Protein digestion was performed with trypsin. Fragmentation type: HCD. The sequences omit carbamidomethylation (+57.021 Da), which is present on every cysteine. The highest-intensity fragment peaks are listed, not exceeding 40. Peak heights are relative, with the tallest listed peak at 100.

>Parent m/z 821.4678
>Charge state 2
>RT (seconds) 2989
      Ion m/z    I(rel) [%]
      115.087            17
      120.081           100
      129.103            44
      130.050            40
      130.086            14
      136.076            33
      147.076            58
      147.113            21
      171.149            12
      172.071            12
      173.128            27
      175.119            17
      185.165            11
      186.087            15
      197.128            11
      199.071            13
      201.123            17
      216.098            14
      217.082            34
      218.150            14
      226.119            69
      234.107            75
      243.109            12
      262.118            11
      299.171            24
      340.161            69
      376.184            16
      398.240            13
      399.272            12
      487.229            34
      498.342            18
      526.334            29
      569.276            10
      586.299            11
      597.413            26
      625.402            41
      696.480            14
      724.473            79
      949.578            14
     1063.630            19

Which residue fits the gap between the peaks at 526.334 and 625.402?
The observed gap, 99.068, agrees with the residue mass of valine (V), 99.068.

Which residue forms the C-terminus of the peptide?
Glutamine (Q)

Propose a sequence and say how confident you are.
KGQLVVVPQNFVVSQ
Estimated confidence: 0.99
Alternative assignments: none found

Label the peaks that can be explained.
imm(F) (120.081), y1-NH3 (130.050), y1 (147.076), int. GQ (186.087), int. VP (197.128), y2-H2O (216.098), y2-NH3 (217.082), int. PQ (226.119), y2 (234.107), int. QN (243.109), int. NF (262.118), int. GQL (299.171), int. PQN (340.161), int. GQLV (398.240), int. PQNF (487.229), a5 (498.342), b5 (526.334), int. PQNFV (586.299), b6 (625.402), a7 (696.480), b7 (724.473), b9 (949.578), b10 (1063.630)